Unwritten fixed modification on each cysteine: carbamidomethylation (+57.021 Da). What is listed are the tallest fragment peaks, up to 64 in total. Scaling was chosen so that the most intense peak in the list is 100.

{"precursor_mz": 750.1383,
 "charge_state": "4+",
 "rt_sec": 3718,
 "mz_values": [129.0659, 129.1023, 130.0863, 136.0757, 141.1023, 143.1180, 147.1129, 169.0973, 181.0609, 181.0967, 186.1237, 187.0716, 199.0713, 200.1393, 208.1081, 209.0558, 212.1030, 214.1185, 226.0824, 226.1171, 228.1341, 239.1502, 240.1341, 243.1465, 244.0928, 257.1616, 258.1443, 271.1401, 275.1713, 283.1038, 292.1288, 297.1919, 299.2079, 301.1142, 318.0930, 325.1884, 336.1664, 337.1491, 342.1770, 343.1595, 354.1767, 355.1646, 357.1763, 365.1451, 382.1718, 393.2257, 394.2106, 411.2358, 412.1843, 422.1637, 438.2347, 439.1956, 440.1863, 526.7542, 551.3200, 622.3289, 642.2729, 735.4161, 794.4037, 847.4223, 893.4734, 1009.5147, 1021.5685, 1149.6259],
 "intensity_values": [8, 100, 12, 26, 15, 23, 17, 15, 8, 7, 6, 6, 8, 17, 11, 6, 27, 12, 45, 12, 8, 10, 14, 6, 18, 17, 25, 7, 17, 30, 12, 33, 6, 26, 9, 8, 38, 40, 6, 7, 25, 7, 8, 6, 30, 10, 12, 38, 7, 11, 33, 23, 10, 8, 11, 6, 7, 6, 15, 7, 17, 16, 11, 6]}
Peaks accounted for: {"129.1023": "y1-H2O", "130.0863": "y1-NH3", "136.0757": "Imm-Y", "147.1129": "y1", "214.1185": "internal GVG", "226.0824": "b2-H2O", "244.0928": "b2", "257.1616": "y2-H2O", "258.1443": "y2-NH3", "271.1401": "internal NGV", "275.1713": "y2", "283.1038": "b3-H2O", "297.1919": "internal PAK", "301.1142": "b3", "318.0930": "internal SDD", "325.1884": "internal PNL", "343.1595": "internal DVQ", "357.1763": "internal NEI", "382.1718": "b4-H2O", "411.2358": "internal PAKN", "438.2347": "y3", "439.1956": "b5-H2O", "551.3200": "y4", "622.3289": "internal PAKNPN", "642.2729": "internal PNLSDD", "794.4037": "y6", "847.4223": "y14++", "893.4734": "y7", "1009.5147": "y17++", "1021.5685": "y8", "1149.6259": "y9"}
Peptide matches:
1. ENGVGIPAKNPNLSDDVQQKVNEIYQK | 90%
Modifications: none | Matched intensity: 60% | Bonds covered: 12 of 26 | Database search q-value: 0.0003 | Protein match: Membrane lipoprotein TmpC, putative (TDE_1950, Q73LB5) | Protein positions: 314-340 | Order taken from the database: E1-N2, V4-N10, P11-L13, S14-Q18, N22-E23

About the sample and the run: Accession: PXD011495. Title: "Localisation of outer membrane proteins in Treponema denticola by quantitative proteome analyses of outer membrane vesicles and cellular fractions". Sampled organism(s): Treponema denticola ATCC 35405. Recorded for this sample: strain: ATCC 35405. Enzyme used for proteolysis: trypsin. The instrument was Q Exactive.